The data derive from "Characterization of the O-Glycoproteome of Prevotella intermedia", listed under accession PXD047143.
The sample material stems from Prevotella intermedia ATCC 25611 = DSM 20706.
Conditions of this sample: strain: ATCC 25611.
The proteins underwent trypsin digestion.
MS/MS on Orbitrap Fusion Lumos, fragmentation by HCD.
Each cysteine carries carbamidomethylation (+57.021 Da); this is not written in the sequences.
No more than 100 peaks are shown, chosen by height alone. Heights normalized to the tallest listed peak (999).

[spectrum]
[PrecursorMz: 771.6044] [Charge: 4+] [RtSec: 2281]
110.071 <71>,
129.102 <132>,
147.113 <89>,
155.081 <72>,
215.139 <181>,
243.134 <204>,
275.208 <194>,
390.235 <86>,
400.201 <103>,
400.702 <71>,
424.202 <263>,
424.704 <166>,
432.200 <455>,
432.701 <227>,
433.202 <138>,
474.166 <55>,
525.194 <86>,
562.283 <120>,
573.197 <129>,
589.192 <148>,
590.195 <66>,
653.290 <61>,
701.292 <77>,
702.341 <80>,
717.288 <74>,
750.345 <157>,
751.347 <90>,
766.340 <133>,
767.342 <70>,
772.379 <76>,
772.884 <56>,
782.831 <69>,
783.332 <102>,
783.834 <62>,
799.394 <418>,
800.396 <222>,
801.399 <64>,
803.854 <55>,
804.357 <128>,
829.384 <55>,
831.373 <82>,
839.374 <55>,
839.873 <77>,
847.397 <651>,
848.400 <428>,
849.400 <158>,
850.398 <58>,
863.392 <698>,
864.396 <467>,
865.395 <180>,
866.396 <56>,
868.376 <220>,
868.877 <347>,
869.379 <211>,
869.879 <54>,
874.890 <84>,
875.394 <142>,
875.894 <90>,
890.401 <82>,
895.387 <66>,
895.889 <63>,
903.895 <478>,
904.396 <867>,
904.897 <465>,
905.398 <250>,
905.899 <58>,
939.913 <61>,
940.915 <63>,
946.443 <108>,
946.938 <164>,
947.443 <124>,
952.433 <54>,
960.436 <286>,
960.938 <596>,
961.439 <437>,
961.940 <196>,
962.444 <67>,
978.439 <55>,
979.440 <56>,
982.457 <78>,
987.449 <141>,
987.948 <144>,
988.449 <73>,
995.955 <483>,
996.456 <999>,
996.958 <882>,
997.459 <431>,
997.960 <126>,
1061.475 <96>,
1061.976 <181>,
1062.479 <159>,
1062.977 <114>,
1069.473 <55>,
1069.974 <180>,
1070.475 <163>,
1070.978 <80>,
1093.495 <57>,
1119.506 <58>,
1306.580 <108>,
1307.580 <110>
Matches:
1. IETEDKDFNVDYHEAIAM[Oxidation]VPGMGDDKK	strong, 90%
2. IETEDKDFNVDYHEAIAMVPGM[Oxidation]GDDKK	very weak, 10%
The site of the modification is ambiguous.
PTMs: oxidation on M18
Formula: C132H203N33O48S2
Calculated mass: 3082.3900 Da
Backbone bonds with an ion: 18 of 26
Species: Prevotella intermedia
Fragment matches for the leading candidate: 110.071 immonium H, 129.102 y1-H2O+, 147.113 y1+, 155.081 internal PG, 215.139 a2+, 243.134 b2+, 275.208 y2+, 390.235 y3+, 424.202 y8++, 424.704 y8++ M+1, 562.283 y5+, 573.197 internal PGMGDD, 750.345 y7+, 751.347 y7+ M+1, 803.854 b13++, 829.384 y8-H2O+, 831.373 b7+, 847.397 y8+, 848.400 y8+ M+1, 849.400 y8+ M+2, 850.398 y8+ M+3, 868.376 b14++, 868.877 b14++ M+1, 869.379 b14++ M+2, 869.879 b14++ M+3, 895.387 b15-NH3++, 895.889 b15-NH3++ M+1, 903.895 b15++, 904.396 b15++ M+1, 904.897 b15++ M+2, 905.398 b15++ M+3, 946.938 y17++, 947.443 y17++ M+1, 960.436 b16++, 960.938 b16++ M+1, 961.439 b16++ M+2, 961.940 b16++ M+3, 978.439 b8+, 979.440 b8+ M+1, 987.449 b17-NH3++, 987.948 b17-NH3++ M+1, 988.449 b17-NH3++ M+2, 995.955 b17++, 996.456 y18++, 996.958 y18++ M+1, 997.459 y18++ M+2, 997.960 y18++ M+3, 1069.473 b18++, 1093.495 y10+, 1306.580 b11+, 1307.580 b11+ M+1